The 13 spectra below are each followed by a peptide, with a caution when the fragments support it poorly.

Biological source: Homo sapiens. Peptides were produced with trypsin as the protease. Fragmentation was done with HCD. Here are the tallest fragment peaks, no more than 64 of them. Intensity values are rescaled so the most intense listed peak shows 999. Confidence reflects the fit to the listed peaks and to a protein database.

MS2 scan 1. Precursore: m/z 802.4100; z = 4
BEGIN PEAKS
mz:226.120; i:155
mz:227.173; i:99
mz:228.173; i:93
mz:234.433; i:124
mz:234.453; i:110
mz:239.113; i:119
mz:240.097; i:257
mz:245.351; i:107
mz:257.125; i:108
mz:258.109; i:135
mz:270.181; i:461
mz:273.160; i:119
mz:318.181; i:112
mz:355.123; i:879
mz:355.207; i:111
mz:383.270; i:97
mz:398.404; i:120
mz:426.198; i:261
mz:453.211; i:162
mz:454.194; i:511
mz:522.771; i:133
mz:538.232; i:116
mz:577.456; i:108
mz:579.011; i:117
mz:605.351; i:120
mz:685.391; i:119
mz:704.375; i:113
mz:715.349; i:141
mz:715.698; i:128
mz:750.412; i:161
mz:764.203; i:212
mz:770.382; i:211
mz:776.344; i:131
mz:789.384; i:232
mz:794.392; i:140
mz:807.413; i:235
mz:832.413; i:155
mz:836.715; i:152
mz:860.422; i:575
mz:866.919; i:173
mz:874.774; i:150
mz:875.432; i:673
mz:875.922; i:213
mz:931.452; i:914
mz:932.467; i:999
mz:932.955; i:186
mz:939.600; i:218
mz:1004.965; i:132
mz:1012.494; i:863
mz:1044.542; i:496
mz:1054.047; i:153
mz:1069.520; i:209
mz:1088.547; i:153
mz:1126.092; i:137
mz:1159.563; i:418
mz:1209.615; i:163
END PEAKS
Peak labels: 789.384 is y6, 860.422 is y7, 931.452 is y8, 1044.542 is y9, 522.771 is y9 2+, 1159.563 is y10, 875.432 is y15 2+, 1088.547 is y19 2+, 1209.615 is y21 2+, 874.774 is y23 3+, 257.125 is b2, 866.919 is y15-NH3 2+, 239.113 is b2-H2O, 240.097 is b2-NH3, 355.123 is b3-NH3, 453.211 is b4-H2O, 454.194 is b4-NH3, 770.382 is b7-H2O, 1012.494 is b9-H2O, 270.181 is int. VLG, 318.181 is int. LGF
Match: QQDVLGFLEANKIGFEEKDIAANEENRK picked at isotope +1 [probable]

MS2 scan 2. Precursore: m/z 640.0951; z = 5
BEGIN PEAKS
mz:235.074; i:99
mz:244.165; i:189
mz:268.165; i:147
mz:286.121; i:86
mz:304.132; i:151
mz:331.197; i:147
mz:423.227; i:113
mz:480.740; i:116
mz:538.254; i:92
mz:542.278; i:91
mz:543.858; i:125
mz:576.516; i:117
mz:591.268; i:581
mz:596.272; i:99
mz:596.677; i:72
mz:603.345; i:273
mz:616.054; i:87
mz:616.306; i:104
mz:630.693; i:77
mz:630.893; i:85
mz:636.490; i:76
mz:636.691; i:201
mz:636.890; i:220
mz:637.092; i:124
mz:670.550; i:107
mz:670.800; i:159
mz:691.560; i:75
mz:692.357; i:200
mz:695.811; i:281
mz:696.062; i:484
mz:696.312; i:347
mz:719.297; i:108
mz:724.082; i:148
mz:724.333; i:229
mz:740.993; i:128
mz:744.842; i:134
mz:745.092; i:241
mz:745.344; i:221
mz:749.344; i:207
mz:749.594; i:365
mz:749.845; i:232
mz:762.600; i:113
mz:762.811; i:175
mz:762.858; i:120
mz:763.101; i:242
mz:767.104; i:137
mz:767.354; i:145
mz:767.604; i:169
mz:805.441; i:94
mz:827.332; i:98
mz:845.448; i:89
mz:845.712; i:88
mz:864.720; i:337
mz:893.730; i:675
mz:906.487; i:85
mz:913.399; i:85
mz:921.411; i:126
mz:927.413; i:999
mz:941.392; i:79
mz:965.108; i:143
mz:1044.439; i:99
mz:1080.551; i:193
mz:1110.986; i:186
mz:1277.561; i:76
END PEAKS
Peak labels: 244.165 is y2, 331.197 is y3, 603.345 is y6, 845.448 is y8, 423.227 is y8 2+, 480.740 is y9 2+, 538.254 is y10 2+, 1277.561 is y12, 719.297 is y13 2+, 762.811 is y14 2+, 827.332 is y15 2+, 941.392 is y17 2+, 1110.986 is y20 2+, 740.993 is y20 3+, 845.712 is y23 3+, 864.720 is y24 3+, 893.730 is y25 3+, 927.413 is y26 3+, 965.108 is y27 3+, 304.132 is b3, 286.121 is b3-H2O, 636.490 is precursor-H2O 5+, 636.691 is precursor-NH3 5+, 636.890 is precursor-NH3 5+ isotope, 637.092 is precursor-NH3 5+ 2nd isotope
Match: MATLTSGGEKPNKDLESC(+57.02)SDDDNQGSKSPK [confident]

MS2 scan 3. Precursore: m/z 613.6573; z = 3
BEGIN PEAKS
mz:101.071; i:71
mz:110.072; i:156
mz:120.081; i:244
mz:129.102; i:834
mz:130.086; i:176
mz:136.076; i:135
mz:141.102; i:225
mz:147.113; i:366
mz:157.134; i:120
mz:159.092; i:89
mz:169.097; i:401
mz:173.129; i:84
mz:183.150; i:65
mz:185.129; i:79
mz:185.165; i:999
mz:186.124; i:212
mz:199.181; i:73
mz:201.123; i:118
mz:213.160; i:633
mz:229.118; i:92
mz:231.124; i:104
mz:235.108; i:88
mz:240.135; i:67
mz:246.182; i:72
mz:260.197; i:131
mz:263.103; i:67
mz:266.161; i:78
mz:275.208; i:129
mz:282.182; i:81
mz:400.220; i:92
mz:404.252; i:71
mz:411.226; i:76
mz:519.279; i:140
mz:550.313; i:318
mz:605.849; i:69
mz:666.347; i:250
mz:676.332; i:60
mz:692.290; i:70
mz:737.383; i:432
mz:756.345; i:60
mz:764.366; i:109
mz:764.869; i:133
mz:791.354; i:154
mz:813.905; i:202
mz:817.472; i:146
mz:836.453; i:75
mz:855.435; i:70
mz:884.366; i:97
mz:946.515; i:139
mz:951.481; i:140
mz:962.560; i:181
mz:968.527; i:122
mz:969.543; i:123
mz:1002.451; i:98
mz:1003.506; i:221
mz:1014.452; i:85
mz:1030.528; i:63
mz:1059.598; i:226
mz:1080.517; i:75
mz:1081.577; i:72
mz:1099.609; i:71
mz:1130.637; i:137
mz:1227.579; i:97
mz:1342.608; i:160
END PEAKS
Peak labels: 147.113 is y1, 275.208 is y2, 404.252 is y3, 519.279 is y4, 666.347 is y5, 737.383 is y6, 836.453 is y7, 951.481 is y8, 1080.517 is y9, 1227.579 is y10, 1342.608 is y11, 764.366 is y13 2+, 813.905 is y14 2+, 213.160 is b2, 1003.506 is b9, 129.102 is y1-H2O, 130.086 is y1-NH3, 185.165 is a2, 186.124 is int. GK, 235.108 is int. N(+0.98)F-CO, 263.103 is int. N(+0.98)F, 400.220 is int. VGKN(+0.98), 120.081 is imm. F, 764.869 is y13 2+ isotope
Match: VLVGKN(+0.98)FEDVAFDEKK [confident]

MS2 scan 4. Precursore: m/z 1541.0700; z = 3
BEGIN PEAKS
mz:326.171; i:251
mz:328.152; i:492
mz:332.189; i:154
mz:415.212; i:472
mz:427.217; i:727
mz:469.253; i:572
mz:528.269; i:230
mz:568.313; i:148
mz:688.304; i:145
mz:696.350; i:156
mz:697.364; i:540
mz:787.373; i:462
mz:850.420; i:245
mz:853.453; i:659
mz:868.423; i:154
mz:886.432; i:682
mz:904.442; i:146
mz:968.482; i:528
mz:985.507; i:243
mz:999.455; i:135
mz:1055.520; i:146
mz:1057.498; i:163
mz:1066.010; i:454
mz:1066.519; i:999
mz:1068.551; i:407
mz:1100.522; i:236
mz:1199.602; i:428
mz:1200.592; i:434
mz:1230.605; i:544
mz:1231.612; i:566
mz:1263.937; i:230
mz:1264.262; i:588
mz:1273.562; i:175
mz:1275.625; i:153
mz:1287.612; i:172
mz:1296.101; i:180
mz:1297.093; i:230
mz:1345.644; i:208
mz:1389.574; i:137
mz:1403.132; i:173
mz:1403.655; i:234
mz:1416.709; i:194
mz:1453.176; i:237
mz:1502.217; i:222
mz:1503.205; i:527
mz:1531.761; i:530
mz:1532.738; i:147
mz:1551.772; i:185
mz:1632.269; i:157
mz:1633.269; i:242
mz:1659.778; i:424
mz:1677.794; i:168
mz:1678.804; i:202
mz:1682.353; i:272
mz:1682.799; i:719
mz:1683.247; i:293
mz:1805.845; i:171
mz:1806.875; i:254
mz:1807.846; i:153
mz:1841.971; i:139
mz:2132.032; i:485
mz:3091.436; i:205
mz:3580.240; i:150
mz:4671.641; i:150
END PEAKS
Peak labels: 332.189 is y3, 469.253 is y4, 568.313 is y5, 697.364 is y6, 853.453 is y8, 968.482 is y9, 1230.605 is y11, 1416.709 is y12, 1677.794 is y14, 1805.845 is y15, 1066.010 is y18 2+, 3091.436 is b27, 1659.778 is y14-H2O, 1057.498 is y18-NH3 2+, 326.171 is int. PEV, 427.217 is int. TPEV, 1066.519 is y18 2+ isotope, 1231.612 is y11 isotope, 1678.804 is y14 isotope
Match: DTLM(+15.99)ISRTPEVTC(+57.02)VVVDVSQEDPEVQFNWYVDGVEVHNAK [probable]

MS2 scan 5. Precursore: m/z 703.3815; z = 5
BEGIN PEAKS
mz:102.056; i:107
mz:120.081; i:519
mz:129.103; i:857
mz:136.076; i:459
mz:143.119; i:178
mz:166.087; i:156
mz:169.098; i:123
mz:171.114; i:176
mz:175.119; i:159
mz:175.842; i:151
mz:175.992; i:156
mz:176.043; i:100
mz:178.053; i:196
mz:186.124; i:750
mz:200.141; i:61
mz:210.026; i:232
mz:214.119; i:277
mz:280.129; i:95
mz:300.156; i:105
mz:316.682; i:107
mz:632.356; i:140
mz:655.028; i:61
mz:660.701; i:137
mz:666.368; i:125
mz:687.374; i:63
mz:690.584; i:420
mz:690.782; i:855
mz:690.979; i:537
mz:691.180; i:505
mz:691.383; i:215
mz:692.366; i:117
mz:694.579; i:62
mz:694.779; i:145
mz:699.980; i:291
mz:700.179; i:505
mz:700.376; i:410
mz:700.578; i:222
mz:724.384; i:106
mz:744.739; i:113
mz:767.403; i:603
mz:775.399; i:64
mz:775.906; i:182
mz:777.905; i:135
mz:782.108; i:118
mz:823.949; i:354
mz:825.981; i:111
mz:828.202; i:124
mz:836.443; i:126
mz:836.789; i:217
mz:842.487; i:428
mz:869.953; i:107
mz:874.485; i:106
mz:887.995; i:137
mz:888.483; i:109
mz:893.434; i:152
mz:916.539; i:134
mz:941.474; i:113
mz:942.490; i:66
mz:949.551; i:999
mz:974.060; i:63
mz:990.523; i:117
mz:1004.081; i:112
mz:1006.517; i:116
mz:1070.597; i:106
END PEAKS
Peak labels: 175.119 is y1, 632.356 is y5, 316.682 is y5 2+, 666.368 is y11 2+, 767.403 is y13 2+, 823.949 is y14 2+, 887.995 is y15 2+, 782.108 is y20 3+, 893.434 is b8, 1006.517 is b9, 777.905 is b13 2+, 869.953 is b15 2+, 660.701 is b17 3+, 690.584 is precursor-CH4SO 5+, 699.980 is precursor-NH3 5+, 102.056 is imm. E, 120.081 is imm. F, 136.076 is imm. Y, 690.782 is precursor-CH4SO 5+ isotope, 690.979 is precursor-CH4SO 5+ 2nd isotope, 691.180 is precursor-CH4SO 5+ 3rd isotope, 700.179 is precursor-NH3 5+ isotope, 700.376 is precursor-NH3 5+ 2nd isotope, 700.578 is precursor-NH3 5+ 3rd isotope
Match: GM(+15.99)FRTVGQLYKEQLAKLMATLRNTNPNFVR [probable]

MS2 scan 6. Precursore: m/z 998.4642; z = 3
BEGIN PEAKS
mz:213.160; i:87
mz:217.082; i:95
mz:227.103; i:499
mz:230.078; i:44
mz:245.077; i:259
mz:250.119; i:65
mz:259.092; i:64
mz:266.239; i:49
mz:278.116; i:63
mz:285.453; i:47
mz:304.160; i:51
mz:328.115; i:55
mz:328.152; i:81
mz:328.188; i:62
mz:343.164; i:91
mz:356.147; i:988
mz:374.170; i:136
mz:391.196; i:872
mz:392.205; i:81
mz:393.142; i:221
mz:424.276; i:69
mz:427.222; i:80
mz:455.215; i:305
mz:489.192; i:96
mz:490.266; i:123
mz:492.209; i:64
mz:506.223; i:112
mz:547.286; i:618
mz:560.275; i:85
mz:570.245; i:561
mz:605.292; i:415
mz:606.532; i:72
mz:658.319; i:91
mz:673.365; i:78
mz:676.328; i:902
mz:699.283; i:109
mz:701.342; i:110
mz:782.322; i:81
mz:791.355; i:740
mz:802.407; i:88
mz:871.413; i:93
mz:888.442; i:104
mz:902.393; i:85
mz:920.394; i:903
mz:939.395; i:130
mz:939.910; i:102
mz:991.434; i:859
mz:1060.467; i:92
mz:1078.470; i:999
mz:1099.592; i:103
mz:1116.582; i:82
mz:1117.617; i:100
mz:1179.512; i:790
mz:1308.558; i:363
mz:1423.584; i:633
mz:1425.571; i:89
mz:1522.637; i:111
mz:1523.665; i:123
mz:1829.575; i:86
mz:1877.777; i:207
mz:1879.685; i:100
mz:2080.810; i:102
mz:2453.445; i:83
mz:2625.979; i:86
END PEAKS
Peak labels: 304.160 is y2, 391.196 is y3, 490.266 is y4, 547.286 is y5, 676.328 is y6, 791.355 is y7, 920.394 is y8, 991.434 is y9, 1078.470 is y10, 1179.512 is y11, 1308.558 is y12, 1423.584 is y13, 1522.637 is y14, 1877.777 is y17, 939.395 is y17 2+, 213.160 is b2, 328.188 is b3, 605.292 is b5, 1116.582 is b10, 374.170 is y3-NH3, 658.319 is y6-H2O, 902.393 is y8-H2O, 1060.467 is y10-H2O, 701.342 is b6-NH3, 802.407 is b7-NH3, 888.442 is b8-H2O, 217.082 is int. SQ(+0.98), 227.103 is int. PE, 230.078 is int. DN, 245.077 is int. DE, 250.119 is int. NY-CO, 259.092 is int. EE, 278.116 is int. NY, 343.164 is int. LDN, 356.147 is int. PEE, 393.142 is int. DNY, 455.215 is int. PEEV, 506.223 is int. LDNY, 570.245 is int. PEEVD, 699.283 is int. PEEVDE
Match: VLDNYLTSPLPEEVDETSAEDEGVSQ(+0.98)R [confident]

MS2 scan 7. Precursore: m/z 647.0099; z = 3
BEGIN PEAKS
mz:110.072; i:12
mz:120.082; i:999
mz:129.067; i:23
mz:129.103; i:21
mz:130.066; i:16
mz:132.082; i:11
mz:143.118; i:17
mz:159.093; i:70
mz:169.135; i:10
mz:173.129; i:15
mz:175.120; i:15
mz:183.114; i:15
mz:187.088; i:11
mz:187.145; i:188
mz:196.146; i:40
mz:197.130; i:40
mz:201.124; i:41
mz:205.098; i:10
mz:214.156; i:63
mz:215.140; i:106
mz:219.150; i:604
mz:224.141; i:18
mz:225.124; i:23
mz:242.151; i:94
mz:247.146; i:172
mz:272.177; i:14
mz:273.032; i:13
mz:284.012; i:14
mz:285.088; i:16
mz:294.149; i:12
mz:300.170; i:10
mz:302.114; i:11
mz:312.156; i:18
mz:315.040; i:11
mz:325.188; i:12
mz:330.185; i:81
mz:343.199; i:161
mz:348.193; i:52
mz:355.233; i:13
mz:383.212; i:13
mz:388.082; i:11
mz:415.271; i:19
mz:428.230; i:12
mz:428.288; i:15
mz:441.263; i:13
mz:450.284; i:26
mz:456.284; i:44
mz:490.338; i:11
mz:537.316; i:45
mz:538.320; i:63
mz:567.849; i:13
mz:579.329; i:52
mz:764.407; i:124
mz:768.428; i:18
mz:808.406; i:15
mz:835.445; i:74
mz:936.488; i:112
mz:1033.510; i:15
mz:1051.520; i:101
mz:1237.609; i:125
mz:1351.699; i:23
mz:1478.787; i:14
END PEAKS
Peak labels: 450.284 is y3, 579.329 is y4, 764.407 is y6, 835.445 is y7, 936.488 is y8, 1051.520 is y9, 1237.609 is y10, 247.146 is b2, 348.193 is b3, 129.103 is y1-H2O, 1033.510 is y9-H2O, 330.185 is b3-H2O, 219.150 is a2, 129.067 is int. AG, 173.129 is int. VT-CO, 183.114 is int. VT-H2O, 187.145 is int. TL-CO, 197.130 is int. TL-H2O, 201.124 is int. VT, 214.156 is int. LQ-CO, 215.140 is int. TL, 242.151 is int. LQ, 272.177 is int. IW-CO, 300.170 is int. IW, 302.114 is int. WD, 325.188 is int. TLQ-H2O, 343.199 is int. TLQ, 355.233 is int. LQI, 428.230 is int. QIW, 456.284 is int. TLQI, 120.082 is imm. F, 159.093 is imm. W
Match: FVTLQIWDTAGQERFK [confident]

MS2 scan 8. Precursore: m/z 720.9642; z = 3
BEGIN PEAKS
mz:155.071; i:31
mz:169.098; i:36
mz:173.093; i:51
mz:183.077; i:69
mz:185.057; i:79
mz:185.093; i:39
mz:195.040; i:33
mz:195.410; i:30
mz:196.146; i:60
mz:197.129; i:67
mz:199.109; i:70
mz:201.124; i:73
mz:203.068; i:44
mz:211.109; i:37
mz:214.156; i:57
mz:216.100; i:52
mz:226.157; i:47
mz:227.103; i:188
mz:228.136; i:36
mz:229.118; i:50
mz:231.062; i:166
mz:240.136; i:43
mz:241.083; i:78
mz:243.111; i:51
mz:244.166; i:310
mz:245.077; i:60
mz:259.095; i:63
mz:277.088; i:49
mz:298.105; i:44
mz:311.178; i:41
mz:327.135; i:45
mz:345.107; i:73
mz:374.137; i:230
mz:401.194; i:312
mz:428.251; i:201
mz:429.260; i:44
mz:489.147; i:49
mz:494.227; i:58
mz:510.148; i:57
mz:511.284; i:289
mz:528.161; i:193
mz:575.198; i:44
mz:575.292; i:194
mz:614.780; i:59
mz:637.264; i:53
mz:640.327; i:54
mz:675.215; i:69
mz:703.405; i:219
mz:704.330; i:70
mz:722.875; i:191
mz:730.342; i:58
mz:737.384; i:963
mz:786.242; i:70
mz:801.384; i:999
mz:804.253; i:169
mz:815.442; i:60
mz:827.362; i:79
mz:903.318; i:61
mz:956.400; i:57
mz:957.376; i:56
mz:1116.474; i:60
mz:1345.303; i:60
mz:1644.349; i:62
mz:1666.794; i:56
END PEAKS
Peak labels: 244.166 is y2, 428.251 is y4, 575.292 is y5, 704.330 is y6, 801.384 is y7, 401.194 is y7 2+, 675.215 is b6, 804.253 is b7, 903.318 is b8, 226.157 is y2-H2O, 511.284 is y5-CH4SO, 640.327 is y6-CH4SO, 737.384 is y7-CH4SO, 183.077 is b2-H2O, 298.105 is b3-H2O, 528.161 is b5-H2O, 786.242 is b7-H2O, 173.093 is a2, 345.107 is int. DDN, 374.137 is int. PEM(+15.99), 489.147 is int. DDEE
Match: EADDDEEVDDNIPEM(+15.99)PSPK [probable]

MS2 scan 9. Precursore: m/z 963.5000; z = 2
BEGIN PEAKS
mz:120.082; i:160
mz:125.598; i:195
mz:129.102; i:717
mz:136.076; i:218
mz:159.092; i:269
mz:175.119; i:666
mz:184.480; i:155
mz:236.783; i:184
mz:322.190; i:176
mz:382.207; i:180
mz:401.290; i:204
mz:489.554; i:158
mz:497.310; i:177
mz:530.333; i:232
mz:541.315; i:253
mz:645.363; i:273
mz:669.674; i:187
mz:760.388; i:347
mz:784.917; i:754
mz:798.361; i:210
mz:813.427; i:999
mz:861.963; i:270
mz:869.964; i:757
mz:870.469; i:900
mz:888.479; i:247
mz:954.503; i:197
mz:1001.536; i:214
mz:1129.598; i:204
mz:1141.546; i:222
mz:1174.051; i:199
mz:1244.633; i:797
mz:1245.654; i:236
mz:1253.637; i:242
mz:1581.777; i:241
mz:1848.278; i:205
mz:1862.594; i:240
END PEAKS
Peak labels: 175.119 is y1, 401.290 is y3, 530.333 is y4, 645.363 is y5, 760.388 is y6, 888.479 is y7, 1244.633 is y10, 784.917 is y13 2+, 813.427 is y14 2+, 869.964 is y15 2+, 870.469 is y7-H2O, 954.503 is precursor-NH3 2+, 382.207 is int. IGPN
Match: ADIGPNLDQLKDDEILR picked at isotope +1 [probable]

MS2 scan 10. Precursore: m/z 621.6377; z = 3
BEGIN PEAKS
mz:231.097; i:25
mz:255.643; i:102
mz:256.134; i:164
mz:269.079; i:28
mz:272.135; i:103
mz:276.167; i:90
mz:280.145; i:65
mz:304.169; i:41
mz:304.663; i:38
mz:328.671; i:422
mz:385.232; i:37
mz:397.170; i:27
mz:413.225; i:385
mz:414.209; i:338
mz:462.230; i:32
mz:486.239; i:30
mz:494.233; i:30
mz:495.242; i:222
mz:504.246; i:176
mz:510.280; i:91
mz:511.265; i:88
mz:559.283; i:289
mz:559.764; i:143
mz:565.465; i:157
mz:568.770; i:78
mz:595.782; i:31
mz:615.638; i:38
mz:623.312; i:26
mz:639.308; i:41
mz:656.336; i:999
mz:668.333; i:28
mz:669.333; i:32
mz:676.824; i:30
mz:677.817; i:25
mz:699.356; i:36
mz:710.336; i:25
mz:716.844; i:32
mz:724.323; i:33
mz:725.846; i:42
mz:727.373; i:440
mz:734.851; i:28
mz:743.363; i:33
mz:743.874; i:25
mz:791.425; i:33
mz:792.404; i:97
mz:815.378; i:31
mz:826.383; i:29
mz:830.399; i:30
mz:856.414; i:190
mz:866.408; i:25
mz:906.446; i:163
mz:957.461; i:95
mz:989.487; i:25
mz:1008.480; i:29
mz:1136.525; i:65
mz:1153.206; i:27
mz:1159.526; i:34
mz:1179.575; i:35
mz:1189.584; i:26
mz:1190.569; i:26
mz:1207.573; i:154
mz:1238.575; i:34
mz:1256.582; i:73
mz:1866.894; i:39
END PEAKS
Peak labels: 276.167 is y2, 462.230 is y4, 559.283 is y5, 280.145 is y5 2+, 656.336 is y6, 328.671 is y6 2+, 727.373 is y7, 856.414 is y8, 957.461 is y9, 1159.526 is y11, 1256.582 is y12, 725.846 is y14 2+, 413.225 is b4, 510.280 is b5, 255.643 is b5 2+, 304.169 is b6 2+, 906.446 is b9, 504.246 is b10 2+, 1136.525 is b11, 568.770 is b11 2+, 1207.573 is b12, 639.308 is y6-NH3, 1238.575 is y12-H2O, 716.844 is y14-H2O 2+, 989.487 is b10-H2O, 495.242 is b10-H2O 2+, 559.764 is b11-H2O 2+, 595.782 is b12-NH3 2+, 385.232 is a4, 1179.575 is a12, 615.638 is precursor-H2O 3+, 231.097 is int. TE, 397.170 is int. PPSN(+0.98)
Match: RNAAPPPSN(+0.98)TEAPPGETR [probable] or RN(+0.98)AAPPPSNTEAPPGETR [unlikely]

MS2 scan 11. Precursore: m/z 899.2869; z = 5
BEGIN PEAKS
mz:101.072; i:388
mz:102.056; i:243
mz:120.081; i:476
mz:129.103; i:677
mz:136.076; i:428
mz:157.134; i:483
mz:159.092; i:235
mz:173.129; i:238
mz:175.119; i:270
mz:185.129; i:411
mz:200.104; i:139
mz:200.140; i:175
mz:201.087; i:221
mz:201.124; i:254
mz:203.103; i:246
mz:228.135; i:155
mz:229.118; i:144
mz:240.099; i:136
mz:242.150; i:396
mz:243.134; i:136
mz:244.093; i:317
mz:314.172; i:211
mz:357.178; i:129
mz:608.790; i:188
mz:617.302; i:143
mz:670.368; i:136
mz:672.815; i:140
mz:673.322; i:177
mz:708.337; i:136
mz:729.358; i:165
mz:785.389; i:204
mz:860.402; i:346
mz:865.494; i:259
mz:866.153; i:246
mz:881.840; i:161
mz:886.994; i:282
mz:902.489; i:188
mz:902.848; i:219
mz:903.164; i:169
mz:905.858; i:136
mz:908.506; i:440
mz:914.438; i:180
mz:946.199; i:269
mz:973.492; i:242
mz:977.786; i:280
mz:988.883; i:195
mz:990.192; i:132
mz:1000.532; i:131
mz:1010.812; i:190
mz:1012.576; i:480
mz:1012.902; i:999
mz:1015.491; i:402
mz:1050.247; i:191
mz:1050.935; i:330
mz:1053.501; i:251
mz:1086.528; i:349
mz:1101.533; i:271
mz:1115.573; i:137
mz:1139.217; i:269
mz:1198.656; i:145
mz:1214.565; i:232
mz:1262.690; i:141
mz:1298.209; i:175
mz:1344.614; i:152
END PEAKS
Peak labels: 175.119 is y1, 1115.573 is y10, 865.494 is y23 3+, 988.883 is y26 3+, 1012.576 is y27 3+, 1050.247 is y28 3+, 860.402 is b8, 973.492 is b9, 1101.533 is b10, 608.790 is b11 2+, 1344.614 is b12, 672.815 is b12 2+, 729.358 is b13 2+, 101.072 is imm. Q, 102.056 is imm. E, 673.322 is b12 2+ isotope, 1012.902 is y27 3+ isotope
Match: KLDGETTDLQDQIAELQAQIDELKLQLAKKEEELQGALAR [probable]

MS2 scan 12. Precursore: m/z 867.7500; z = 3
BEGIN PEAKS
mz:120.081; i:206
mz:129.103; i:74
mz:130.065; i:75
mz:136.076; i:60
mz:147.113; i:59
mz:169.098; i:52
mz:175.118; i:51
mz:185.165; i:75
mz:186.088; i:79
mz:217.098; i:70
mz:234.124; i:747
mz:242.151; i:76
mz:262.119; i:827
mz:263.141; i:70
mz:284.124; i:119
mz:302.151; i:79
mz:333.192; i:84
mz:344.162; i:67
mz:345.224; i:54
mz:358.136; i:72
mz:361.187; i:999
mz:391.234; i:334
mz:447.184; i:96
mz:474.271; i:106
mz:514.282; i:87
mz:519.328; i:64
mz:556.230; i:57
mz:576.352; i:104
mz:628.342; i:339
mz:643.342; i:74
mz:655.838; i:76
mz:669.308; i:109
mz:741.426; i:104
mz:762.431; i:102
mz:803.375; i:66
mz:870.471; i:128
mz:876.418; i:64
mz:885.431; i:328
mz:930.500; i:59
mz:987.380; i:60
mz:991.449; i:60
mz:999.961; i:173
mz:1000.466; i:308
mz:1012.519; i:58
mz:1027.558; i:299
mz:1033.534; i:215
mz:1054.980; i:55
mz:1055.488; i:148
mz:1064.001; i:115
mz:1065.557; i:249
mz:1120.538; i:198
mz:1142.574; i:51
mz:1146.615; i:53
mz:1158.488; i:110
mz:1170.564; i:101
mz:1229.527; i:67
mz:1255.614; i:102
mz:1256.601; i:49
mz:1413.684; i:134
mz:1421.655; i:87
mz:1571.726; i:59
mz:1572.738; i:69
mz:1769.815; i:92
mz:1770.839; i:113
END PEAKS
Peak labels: 147.113 is y1, 391.234 is y3, 519.328 is y4, 576.352 is y5, 762.431 is y6, 1012.519 is y8, 1255.614 is y11, 1413.684 is y13, 885.431 is y17 2+, 999.961 is y20 2+, 1064.001 is y21 2+, 1120.538 is y22 2+, 262.119 is b2, 361.187 is b3, 474.271 is b4, 129.103 is y1-H2O, 876.418 is y17-H2O 2+, 991.449 is y20-NH3 2+, 1054.980 is y21-H2O 2+, 1055.488 is y21-NH3 2+, 344.162 is b3-NH3, 234.124 is a2, 333.192 is a3, 186.088 is int. QG, 242.151 is int. IQ, 358.136 is int. QGGD, 120.081 is imm. F, 136.076 is imm. Y, 1000.466 is y20 2+ isotope
Match: NFVIQGGDPTGTGTGGESYWGKPFK picked at isotope +1 [probable]

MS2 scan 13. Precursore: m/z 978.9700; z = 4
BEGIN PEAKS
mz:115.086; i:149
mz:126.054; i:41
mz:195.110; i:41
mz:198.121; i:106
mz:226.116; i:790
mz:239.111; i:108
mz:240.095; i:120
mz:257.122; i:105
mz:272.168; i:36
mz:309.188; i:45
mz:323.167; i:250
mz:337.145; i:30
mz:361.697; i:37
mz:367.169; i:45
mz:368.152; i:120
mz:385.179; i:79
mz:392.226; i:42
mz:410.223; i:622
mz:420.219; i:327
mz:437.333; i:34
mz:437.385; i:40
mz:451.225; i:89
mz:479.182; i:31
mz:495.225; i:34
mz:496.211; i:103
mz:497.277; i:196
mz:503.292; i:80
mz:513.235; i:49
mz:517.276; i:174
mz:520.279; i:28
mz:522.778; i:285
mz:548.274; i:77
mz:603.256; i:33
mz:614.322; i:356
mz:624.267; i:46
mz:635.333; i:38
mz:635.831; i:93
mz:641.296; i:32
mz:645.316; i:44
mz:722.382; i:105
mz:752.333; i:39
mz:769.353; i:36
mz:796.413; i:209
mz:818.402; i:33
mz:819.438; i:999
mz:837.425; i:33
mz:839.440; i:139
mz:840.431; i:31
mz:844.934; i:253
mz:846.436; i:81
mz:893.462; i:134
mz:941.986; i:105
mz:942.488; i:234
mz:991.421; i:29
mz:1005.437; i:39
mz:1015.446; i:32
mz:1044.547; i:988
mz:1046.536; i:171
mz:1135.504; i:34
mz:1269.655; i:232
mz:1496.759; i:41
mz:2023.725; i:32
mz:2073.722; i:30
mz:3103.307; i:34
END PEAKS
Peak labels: 272.168 is y2, 497.277 is y4, 722.382 is y6, 361.697 is y6 2+, 819.438 is y7, 410.223 is y7 2+, 1044.547 is y9, 522.778 is y9 2+, 1269.655 is y11, 635.333 is y11 2+, 796.413 is y14 2+, 844.934 is y15 2+, 893.462 is y16 2+, 941.986 is y17 2+, 1005.437 is b9, 603.256 is b6-H2O, 195.110 is int. PP, 198.121 is int. QP-CO, 226.116 is int. QP, 257.122 is int. QQ, 323.167 is int. QPP, 385.179 is int. QQQ, 420.219 is int. QPPP, 451.225 is int. QQPP, 513.235 is int. QQQQ, 548.274 is int. PPQPQ, 614.322 is int. PPPPPQ, 635.831 is y11 2+ isotope, 942.488 is y17 2+ isotope
Match: MTPSGFQQQQQQQQQQQPPPPPQPQPQPPQPQPR picked at isotope +1 [possible]